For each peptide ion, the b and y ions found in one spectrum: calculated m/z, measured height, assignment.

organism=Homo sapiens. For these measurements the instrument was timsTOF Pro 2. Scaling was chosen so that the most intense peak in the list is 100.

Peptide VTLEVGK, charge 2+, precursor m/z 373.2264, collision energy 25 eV
204.134 / 47 (y2)
303.203 / 27 (y3)
314.207 / 35 (b3)
432.245 / 65 (y4)
443.250 / 31 (b4)
545.329 / 99 (y5)
646.377 / 100 (y6)

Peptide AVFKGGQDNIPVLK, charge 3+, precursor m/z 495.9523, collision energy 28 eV
260.197 / 32 (y2)
318.181 / 46 (b3)
359.265 / 30 (y3)
456.318 / 100 (y4)
560.319 / 24 (b6)
569.402 / 30 (y5)
584.838 / 36 (y11++)
658.372 / 99 (y12++)
683.445 / 57 (y6)
688.378 / 17 (b7)
707.906 / 45 (y13++)
798.472 / 61 (y7)
803.405 / 31 (b8)
917.448 / 61 (b9)
1030.532 / 14 (b10)
1040.573 / 57 (y10)

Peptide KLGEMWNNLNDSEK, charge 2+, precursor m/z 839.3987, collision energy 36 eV
363.187 / 44 (y3)
428.250 / 86 (b4)
592.257 / 73 (y5)
705.341 / 48 (y6)
745.370 / 100 (b6)
819.384 / 34 (y7)
1086.540 / 13 (b9)
1119.506 / 13 (y9)
1436.611 / 60 (y12)
1531.685 / 53 (b13)

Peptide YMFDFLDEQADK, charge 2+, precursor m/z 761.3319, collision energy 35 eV
262.140 / 66 (y2)
295.111 / 44 (b2)
333.177 / 40 (y3)
442.180 / 30 (b3)
461.235 / 29 (y4)
557.206 / 54 (b4)
590.278 / 27 (y5)
704.275 / 40 (b5)
705.305 / 61 (y6)
817.359 / 40 (b6)
818.389 / 62 (y7)
932.386 / 33 (b7)
965.457 / 72 (y8)
1061.428 / 21 (b8)
1080.484 / 100 (y9)
1189.487 / 20 (b9)
1227.553 / 89 (y10)
1260.524 / 23 (b10)
1358.593 / 23 (y11)

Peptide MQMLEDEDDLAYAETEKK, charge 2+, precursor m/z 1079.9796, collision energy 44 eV
260.106 / 21 (b2)
391.147 / 62 (b3)
504.231 / 64 (b4)
505.298 / 100 (y4)
633.273 / 8 (b5)
705.378 / 44 (y6)
868.441 / 22 (y7)
877.343 / 50 (b7)
939.478 / 37 (y8)
1052.562 / 20 (y9)
1107.397 / 49 (b9)
1167.589 / 56 (y10)
1525.619 / 8 (b13)
1526.686 / 19 (y13)

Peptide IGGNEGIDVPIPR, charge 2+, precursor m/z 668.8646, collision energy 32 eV
228.134 / 11 (b3)
272.172 / 43 (y2)
342.177 / 12 (b4)
385.256 / 15 (y3)
471.220 / 35 (b5)
482.309 / 100 (y4)
528.241 / 17 (b6)
581.377 / 45 (y5)
641.325 / 18 (b7)
696.404 / 88 (y6)
756.352 / 36 (b8)
809.488 / 17 (y7)
855.421 / 14 (b9)
866.509 / 92 (y8)
952.473 / 11 (b10)
995.552 / 17 (y9)
1065.557 / 13 (b11)
1109.595 / 5 (y10)
1162.610 / 4 (b12)
1166.616 / 9 (y11)
1223.638 / 16 (y12)

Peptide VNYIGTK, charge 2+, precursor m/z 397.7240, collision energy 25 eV
248.160 / 78 (y2)
305.182 / 83 (y3)
377.182 / 46 (b3)
418.266 / 73 (y4)
547.287 / 62 (b5)
581.329 / 83 (y5)
695.372 / 100 (y6)

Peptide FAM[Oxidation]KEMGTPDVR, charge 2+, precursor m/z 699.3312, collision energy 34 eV
274.187 / 63 (y2)
486.267 / 60 (y4)
494.243 / 73 (b4)
587.315 / 26 (y5)
623.286 / 61 (b5)
644.336 / 64 (y6)
754.326 / 69 (b6)
775.377 / 22 (y7)
811.348 / 22 (b7)
904.419 / 100 (y8)
912.395 / 52 (b8)
1032.514 / 22 (y9)
1124.475 / 56 (b10)

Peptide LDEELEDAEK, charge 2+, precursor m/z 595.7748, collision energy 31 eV
229.118 / 58 (b2)
276.155 / 54 (y2)
347.193 / 17 (y3)
358.161 / 100 (b3)
462.219 / 47 (y4)
487.203 / 44 (b4)
591.262 / 88 (y5)
600.288 / 18 (b5)
704.346 / 66 (y6)
729.330 / 30 (b6)
833.389 / 75 (y7)
844.357 / 6 (b7)
962.431 / 83 (y8)
1044.437 / 23 (b9)
1077.458 / 81 (y9)